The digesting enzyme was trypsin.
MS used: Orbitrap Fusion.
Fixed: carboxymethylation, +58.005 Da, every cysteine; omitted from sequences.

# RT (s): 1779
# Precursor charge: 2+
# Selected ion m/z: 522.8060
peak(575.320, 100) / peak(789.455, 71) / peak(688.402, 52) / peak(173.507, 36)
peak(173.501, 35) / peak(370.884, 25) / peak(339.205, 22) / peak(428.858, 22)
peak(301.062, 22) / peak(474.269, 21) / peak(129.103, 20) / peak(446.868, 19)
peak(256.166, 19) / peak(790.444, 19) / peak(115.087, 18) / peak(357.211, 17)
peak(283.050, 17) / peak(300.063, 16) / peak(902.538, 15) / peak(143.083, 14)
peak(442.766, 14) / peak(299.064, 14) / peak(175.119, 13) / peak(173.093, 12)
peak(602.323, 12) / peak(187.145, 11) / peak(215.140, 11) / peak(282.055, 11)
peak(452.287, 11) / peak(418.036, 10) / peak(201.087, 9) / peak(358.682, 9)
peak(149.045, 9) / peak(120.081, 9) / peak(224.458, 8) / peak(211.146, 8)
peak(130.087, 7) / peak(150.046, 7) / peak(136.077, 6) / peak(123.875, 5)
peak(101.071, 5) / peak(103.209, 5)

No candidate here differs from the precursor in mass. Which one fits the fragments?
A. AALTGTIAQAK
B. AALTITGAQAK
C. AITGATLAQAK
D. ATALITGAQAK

B.

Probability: 99%
Assigned peaks: {"101.07": "imm. Q", "115.09": "a2", "129.10": "y1-H2O", "130.09": "y1-NH3", "143.08": "b2", "187.15": "internal LT-CO", "215.14": "internal LT", "256.17": "b3", "339.21": "b4-H2O", "357.21": "b4", "442.77": "y9-H2O^2", "452.29": "b5-H2O", "474.27": "y5", "575.32": "y6", "688.40": "y7", "789.46": "y8", "902.54": "y9"}